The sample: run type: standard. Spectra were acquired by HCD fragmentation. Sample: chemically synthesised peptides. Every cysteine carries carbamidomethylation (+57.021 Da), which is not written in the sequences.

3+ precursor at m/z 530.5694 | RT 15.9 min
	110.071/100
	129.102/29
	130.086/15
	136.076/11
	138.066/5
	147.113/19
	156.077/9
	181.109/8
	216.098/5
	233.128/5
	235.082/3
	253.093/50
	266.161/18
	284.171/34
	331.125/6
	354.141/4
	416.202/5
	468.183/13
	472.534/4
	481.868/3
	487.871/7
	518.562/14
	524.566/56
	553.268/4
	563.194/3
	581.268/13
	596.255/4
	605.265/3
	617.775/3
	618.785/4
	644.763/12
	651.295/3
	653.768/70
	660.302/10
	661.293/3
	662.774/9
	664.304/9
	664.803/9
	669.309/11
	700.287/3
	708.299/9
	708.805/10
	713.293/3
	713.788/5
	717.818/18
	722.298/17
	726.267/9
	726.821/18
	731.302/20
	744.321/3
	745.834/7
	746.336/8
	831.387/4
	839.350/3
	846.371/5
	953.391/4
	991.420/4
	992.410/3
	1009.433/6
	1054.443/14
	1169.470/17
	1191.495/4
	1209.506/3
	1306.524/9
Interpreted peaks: 147.113 -> y1, 284.171 -> y2, 846.371 -> y6, 1009.433 -> y7, 618.785 -> y9(2+), 669.309 -> y10(2+), 726.821 -> y11(2+), 253.093 -> b2, 354.141 -> b3, 468.183 -> b4, 581.268 -> b5, 1191.495 -> b9, 596.255 -> b9(2+), 1306.524 -> b10, 653.768 -> b10(2+), 722.298 -> b11(2+), 129.102 -> y1-18, 130.086 -> y1-17, 266.161 -> y2-18, 991.420 -> y7-18, 992.410 -> y7-17, 660.302 -> y10-18(2+), 717.818 -> y11-18(2+), 235.082 -> b2-18, 644.763 -> b10-18(2+), 713.293 -> b11-18(2+), 713.788 -> b11-17(2+), 553.268 -> a5, 524.566 -> precursor-18(3+), 216.098 -> int TN, 331.125 -> int DTN, 110.071 -> immonium H, 136.076 -> immonium Y
Proposed peptide: HDTNIYCRMDHK, probability 0.99
Modifications: only the fixed ones | Monoisotopic mass: 1588.6875 Da | Error: -0.7 ppm | Explained intensity: 73% | Bonds covered: 9 of 11 | Measured neutral mass: 1588.686 Da